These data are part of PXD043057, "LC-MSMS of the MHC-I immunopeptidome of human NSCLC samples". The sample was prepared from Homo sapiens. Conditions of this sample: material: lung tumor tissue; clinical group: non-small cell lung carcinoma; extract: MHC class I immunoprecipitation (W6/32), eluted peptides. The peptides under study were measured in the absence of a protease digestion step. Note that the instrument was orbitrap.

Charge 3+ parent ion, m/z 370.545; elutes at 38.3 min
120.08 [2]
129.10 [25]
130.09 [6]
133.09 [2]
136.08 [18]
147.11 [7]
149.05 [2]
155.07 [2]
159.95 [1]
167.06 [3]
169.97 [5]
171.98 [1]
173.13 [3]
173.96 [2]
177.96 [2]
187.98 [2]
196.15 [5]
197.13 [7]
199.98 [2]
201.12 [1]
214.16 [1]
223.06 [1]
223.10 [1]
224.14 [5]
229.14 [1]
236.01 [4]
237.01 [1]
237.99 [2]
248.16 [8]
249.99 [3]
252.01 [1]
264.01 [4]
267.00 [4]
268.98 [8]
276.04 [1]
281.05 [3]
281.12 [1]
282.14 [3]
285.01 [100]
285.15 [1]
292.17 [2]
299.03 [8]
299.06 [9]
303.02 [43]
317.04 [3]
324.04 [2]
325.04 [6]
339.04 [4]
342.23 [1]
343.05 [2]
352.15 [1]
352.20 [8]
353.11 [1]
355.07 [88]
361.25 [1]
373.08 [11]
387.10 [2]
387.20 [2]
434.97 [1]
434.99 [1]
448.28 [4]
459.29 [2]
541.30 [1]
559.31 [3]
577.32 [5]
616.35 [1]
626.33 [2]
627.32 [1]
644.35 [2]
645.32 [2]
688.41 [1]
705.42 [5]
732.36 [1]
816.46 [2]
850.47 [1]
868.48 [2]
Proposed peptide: QLYKESLTK - 0.90
Mods: none
Formula: C50H84N12O16
Backbone bonds with an ion: 7 of 8
Protein's organism: Homo sapiens
Assigned peaks:
y1-H2O	129.10
y1-NH3	130.09
Y immonium	136.08
y1	147.11
a2	214.16
b2-H2O	224.14
y2	248.16
y3	361.25
b3-H2O	387.20
y4	448.28
y5-H2O	559.31
y5	577.32
b5-H2O	644.35
b5-NH3	645.32
y6	705.42
b6-NH3	732.36
y7-H2O	850.47
y7	868.48